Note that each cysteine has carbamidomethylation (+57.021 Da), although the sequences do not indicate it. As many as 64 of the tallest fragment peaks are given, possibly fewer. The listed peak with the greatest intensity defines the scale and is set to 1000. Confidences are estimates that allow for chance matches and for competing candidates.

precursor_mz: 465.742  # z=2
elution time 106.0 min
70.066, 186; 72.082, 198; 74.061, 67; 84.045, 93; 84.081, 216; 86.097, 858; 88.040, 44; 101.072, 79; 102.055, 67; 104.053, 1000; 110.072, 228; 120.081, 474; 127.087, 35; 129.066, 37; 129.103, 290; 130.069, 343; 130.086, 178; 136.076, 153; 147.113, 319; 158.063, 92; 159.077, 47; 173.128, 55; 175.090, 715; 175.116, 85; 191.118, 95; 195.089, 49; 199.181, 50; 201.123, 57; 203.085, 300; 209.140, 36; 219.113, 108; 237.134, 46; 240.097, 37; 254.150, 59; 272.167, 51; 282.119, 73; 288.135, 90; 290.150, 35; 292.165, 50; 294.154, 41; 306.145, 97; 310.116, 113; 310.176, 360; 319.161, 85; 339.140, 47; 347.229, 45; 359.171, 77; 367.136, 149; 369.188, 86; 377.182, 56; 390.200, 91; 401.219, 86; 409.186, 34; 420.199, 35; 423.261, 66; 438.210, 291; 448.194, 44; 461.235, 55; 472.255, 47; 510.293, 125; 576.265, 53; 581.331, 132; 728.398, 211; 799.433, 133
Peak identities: 84.081 = K-NH3 immonium, 86.097 = L/I immonium, 104.053 = M immonium, 120.081 = F immonium, 129.103 = y1-H2O, 130.086 = y1-NH3, 136.076 = Y immonium, 147.113 = y1, 159.077 = internal AS, 173.128 = internal SI-CO, 175.090 = a2, 191.118 = internal AF-CO, 201.123 = internal SI, 203.085 = b2, 219.113 = internal AF, 288.135 = internal FAS-H2O, 290.150 = internal AFA, 292.165 = y2-H2O, 306.145 = internal FAS, 310.176 = y2, 377.182 = internal AFAS, 423.261 = y3, 510.293 = y4, 581.331 = y5, 728.398 = y6, 799.433 = y7
Interpretation: MAFASIYK
Posterior probability: 0.99
Other contenders: nothing close
PTMs: none; Elemental formula: C44H67N9O11S; Cleavages seen: 7 of 7; Measured neutral mass: 929.469 Da

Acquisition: This one is from Homo sapiens. Recorded for this sample: material: cell line; strain: JHOS2. The fragments were produced by HCD.